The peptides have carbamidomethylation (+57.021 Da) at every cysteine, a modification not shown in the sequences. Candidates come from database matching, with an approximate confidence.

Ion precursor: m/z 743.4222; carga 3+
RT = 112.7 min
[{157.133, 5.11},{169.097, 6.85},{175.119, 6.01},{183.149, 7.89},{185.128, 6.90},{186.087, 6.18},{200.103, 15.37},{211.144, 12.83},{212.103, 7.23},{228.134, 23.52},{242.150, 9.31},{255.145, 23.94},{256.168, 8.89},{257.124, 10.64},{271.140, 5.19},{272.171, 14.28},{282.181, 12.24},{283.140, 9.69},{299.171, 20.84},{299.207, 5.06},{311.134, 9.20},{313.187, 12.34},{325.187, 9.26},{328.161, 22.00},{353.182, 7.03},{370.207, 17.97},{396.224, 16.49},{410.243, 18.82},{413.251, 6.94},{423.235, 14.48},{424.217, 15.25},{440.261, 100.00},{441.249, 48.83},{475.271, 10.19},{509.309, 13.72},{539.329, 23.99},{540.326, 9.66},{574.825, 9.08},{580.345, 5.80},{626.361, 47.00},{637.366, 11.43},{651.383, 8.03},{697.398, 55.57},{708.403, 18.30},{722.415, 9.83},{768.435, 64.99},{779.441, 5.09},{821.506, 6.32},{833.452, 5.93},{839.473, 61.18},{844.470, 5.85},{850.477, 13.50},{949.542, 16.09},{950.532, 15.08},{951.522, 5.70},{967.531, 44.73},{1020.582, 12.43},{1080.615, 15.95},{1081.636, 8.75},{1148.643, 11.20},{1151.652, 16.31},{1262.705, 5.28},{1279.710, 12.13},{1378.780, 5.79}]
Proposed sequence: AALNAPLAQVQALQAAASVPAPR (prob. 0.99)
Modified residues: none | Calculated monoisotopic mass: 2227.2437 Da | Mass error: +0.5 ppm | Cleavages seen: 18 of 22 | Species: Ruegeria pomeroyi | Order not shown by the fragments: A1-L3, P6-L7, P20-A21
Labelled peaks: int. AL-28 (157.133), int. AP (169.097), y1 (175.119), int. PL-28 (183.149), int. AL (185.128), int. NA (186.087), int. AQ (200.103), int. PL (211.144), int. LN (228.134), int. LQ (242.150), y2-17 (255.145), b3 (256.168), int. QAA (271.140), y2 (272.171), int. APL (282.181), int. NAP (283.140), int. ALN (299.171), int. LAQ (313.187), b4-17 (353.182), b4 (370.207), int. LNAP (396.224), int. PLAQ (410.243), a5 (413.251), b5-18 (423.235), b5-17 (424.217), y4 (440.261), b5 (441.249), int. PLAQV (509.309), y5 (539.329), y6 (626.361), int. PLAQVQ (637.366), b7 (651.383), y7 (697.398), b8 (722.415), y8 (768.435), b9-17 (833.452), y9 (839.473), b9 (850.477), b10 (949.542), y10 (967.531), y11 (1080.615), b12 (1148.643), y12 (1151.652), y13 (1279.710), y14 (1378.780)

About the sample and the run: The study's record names Alteromonas macleodii and Ruegeria pomeroyi DSS-3. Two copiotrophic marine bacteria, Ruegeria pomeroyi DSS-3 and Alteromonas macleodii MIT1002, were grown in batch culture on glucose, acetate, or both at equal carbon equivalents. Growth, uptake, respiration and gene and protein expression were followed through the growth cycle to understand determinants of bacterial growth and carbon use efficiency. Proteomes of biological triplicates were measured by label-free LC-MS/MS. Sample conditions: strain: DSS-3; material: cells; medium: glucose + acetate. The peptides result from digestion with trypsin. Analysis was carried out on Orbitrap Fusion.